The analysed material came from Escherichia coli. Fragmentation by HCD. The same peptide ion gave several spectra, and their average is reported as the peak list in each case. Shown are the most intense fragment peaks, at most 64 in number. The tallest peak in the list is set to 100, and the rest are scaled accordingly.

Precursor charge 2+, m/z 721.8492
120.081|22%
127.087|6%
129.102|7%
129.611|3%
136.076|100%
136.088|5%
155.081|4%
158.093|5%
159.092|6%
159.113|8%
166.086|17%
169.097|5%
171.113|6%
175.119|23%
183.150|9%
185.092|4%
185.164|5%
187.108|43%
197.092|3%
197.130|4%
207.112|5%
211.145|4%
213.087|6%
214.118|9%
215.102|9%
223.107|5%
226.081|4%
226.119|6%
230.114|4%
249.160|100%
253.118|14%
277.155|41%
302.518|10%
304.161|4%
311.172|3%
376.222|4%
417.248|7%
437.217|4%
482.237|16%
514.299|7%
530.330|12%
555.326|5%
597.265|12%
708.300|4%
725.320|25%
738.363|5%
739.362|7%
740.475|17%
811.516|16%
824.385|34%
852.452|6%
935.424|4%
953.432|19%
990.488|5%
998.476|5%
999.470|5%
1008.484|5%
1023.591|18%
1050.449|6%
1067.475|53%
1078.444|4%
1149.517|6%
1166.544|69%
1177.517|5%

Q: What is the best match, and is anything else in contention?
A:
#1 YIVNEVQDVY(+44.99)R: near certain, 99%

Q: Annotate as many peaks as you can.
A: {"136.076": "imm. Y", "249.160": "a2", "1166.544": "y9", "1067.475": "y8", "187.108": "internal DV-28", "277.155": "b2", "824.385": "y6", "725.320": "y5", "175.119": "y1", "953.432": "y7", "482.237": "y3", "597.265": "y4", "215.102": "internal DV", "214.118": "internal VN", "1050.449": "y8-17", "1149.517": "y9-17", "158.093": "y1-17", "708.300": "y5-17", "935.424": "y7-18", "376.222": "b3"}

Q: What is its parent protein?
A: DNA-directed RNA polymerase subunit beta' (rpoC, P0A8T7), residues 1232 to 1242.

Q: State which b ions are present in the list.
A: b2 and b3.

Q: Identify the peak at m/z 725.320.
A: At m/z 725.320: y5, corresponding to the last 5 residues (QDVYR), charge 1+.

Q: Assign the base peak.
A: For m/z 136.076, the assignment is imm. Y: the immonium ion of tyrosine.